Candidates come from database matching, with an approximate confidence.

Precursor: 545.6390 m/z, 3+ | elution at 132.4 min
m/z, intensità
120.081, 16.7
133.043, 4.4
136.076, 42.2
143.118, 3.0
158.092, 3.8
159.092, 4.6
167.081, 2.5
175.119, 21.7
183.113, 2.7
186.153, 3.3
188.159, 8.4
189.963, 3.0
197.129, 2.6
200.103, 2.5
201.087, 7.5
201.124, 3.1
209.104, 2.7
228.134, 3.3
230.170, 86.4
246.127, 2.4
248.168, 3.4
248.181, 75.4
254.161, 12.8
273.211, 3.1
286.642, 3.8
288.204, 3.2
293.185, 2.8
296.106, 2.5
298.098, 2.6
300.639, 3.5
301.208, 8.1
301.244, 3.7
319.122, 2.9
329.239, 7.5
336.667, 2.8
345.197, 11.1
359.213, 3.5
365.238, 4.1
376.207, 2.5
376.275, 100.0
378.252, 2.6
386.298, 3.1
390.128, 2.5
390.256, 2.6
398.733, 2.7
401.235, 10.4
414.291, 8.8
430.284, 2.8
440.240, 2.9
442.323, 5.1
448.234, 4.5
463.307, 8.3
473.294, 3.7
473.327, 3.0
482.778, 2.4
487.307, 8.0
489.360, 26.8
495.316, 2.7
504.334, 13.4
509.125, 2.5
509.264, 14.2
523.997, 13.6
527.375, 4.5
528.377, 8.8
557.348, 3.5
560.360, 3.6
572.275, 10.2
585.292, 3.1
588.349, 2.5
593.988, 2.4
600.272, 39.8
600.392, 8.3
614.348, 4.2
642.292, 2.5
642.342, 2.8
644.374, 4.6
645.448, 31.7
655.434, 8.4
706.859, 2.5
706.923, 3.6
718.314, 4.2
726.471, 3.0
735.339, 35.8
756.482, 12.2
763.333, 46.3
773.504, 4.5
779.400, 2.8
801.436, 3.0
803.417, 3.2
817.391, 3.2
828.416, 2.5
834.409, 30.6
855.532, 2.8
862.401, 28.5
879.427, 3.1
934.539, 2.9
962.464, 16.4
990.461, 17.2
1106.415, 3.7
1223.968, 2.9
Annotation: 376.275 -> y1 +K(+229.16) | 489.360 -> y2 +L | 645.448 -> y4 +VG | 773.504 -> y5 +Q | 254.161 -> b2 +RP | 440.240 -> b3 +W | 600.272 -> b4 +C(+57.02) | 300.639 -> b4++ | 763.333 -> b5 +Y | 862.401 -> b6 +V | 990.461 -> b7 +Q | 756.482 -> y5-NH3 | 572.275 -> a4 | 735.339 -> a5 | 834.409 -> a6 | 962.464 -> a7 | 133.043 -> C(cam) immonium | 136.076 -> Y immonium | 159.092 -> W immonium | 230.170 -> cleaved tag
Peptide: RPWC(+57.02)YVQVGLK(+229.16) [99%]
Monoisotopic mass: 1633.8966 Da
Share of listed intensity explained: 55%
Bonds covered: 8 of 10
From protein: Urokinase-type plasminogen activator (PLAU, P00749)
Position in protein: 130-140
Protein's organism: Homo sapiens
Measured neutral mass: 1633.895 Da
Order taken from the database: R1-P2, V8-G9

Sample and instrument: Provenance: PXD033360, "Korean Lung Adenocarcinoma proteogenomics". The biological material was derived from Homo sapiens. Digestion of the proteins employed trypsin. Data were collected with HCD fragmentation on Q Exactive.